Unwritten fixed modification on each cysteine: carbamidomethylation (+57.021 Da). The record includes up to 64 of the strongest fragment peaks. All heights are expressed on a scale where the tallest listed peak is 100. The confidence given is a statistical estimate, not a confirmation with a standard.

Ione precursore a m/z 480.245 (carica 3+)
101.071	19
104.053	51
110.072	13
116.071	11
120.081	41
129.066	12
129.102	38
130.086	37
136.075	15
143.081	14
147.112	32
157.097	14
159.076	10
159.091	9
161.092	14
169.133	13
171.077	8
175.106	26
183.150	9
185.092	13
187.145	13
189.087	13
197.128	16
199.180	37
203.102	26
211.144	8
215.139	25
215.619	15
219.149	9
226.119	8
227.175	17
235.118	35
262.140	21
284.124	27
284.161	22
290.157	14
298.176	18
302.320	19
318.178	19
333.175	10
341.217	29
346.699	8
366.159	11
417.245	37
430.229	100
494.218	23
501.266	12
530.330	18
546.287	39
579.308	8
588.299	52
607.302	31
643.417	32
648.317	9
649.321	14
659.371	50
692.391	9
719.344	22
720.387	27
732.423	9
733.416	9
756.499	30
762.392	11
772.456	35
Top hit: GAPHMILMSAPADK
Confidence: 70%
Alternative assignments: GAPHMLLMSAPADK [25%]
Measured neutral mass: 1437.713 Da
Peaks accounted for (best match):
y1 147.112
y2 262.140
y3 333.175
y4 430.229
y4^2+ 215.619
y5 501.266
y6 588.299
y7 719.344
b2 129.066
b3 226.119
b5 494.218
b6 607.302
b7 720.387
y1-H2O 129.102
y1-NH3 130.086
a2 101.071
a6 579.308
a7 692.391
int. PAD 284.124
int. PHM 366.159
Imm-M 104.053
Imm-H 110.072
Looks chimeric with: TTILLVGNK [z=2] - b2 203.102, y3 318.178, y4 417.245, y5 530.330, y6 643.417, y7 756.499

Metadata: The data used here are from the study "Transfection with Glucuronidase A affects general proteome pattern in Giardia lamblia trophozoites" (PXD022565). Source species: Giardia duodenalis assemblage B. The sample: strain: WBC6; material: trophozoites; genotype: wild type (untransfected); medium: modified TYI-S-33. Digestion of the proteins employed trypsin. Acquisition: HCD on Q Exactive HF.